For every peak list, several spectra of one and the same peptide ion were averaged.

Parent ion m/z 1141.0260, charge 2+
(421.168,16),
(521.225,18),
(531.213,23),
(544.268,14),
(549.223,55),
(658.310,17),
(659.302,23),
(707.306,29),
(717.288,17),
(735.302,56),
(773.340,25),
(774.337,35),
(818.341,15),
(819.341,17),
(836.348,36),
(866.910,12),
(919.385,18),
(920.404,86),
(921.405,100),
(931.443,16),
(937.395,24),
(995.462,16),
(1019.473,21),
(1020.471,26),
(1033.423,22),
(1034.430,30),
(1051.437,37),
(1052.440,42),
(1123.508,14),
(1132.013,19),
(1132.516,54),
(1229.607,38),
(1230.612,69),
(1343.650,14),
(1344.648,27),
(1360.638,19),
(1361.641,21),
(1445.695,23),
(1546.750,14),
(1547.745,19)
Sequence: SGFEGAWTTN[+0.9840]PLVFDNSYFK
Confidence: 50%
Also possible: SGFEGAWTTNPLVFDN[+0.9840]SYFK, probability 45%
Assignments, assuming the first:
421.168	b4
521.225	a6
531.213	b6-H2O
544.268	y4
549.223	b6
658.310	y5
707.306	a7
717.288	b7-H2O
735.302	b7
773.340	y6
818.341	b8-H2O
836.348	b8
866.910	y14²⁺
919.385	b9-H2O
920.404	y7
921.405	y7+i
937.395	b9
995.462	y17²⁺
1019.473	y8
1020.471	y8+i
1034.430	b10-H2O
1052.440	b10
1132.013	prec-H2O²⁺
1132.516	prec-NH3²⁺
1229.607	y10
1343.650	b13-H2O
1344.648	y11
1361.641	b13
1445.695	y12
1546.750	y13
1547.745	y13+i

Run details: Organism(s): Zea mays. Fragmented by CID.